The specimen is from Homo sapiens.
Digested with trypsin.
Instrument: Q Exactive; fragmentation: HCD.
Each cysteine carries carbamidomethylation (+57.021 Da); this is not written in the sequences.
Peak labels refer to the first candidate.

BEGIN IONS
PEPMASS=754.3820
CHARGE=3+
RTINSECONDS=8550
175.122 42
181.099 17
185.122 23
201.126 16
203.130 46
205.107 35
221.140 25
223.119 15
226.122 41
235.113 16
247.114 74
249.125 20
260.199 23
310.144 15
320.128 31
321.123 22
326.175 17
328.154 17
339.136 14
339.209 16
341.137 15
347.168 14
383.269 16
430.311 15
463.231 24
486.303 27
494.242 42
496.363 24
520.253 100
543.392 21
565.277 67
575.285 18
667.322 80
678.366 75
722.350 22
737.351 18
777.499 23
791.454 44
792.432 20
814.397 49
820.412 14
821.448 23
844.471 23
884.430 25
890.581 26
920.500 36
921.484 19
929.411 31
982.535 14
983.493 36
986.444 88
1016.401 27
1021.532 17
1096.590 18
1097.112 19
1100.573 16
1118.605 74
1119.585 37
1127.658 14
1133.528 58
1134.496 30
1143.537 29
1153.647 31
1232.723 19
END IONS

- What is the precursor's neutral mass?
  The calculation (m/z − 1.00728) × 3 returns 2260.124 Da.

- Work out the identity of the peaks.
  175.122 (y_1) | 310.144 (int(PTE-H2O)) | 320.128 (int(FGD)) | 326.175 (int(PLD)) | 328.154 (int(PTE)) | 347.168 (y_3) | 494.242 (y_4) | 565.277 (y_5) | 678.366 (y_6) | 737.351 (b_6) | 791.454 (y_7) | 884.430 (b_7) | 920.500 (y_8) | 983.493 (b_8) | 1021.532 (y_9) | 1100.573 (y_10-H2O) | 1118.605 (y_10) | 1143.537 (b_9)

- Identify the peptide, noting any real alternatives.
  YPLDFTFVCPTEIIAFGDR
Assignment confidence: 0.99

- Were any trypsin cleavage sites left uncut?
  The peptide contains none.

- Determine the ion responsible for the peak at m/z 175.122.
  The peak at m/z 175.122 comes from y_1, that is, the last residue (R), charge 1+.

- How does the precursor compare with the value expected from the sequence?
  Calc. m/z 754.3698, error +16.2 ppm.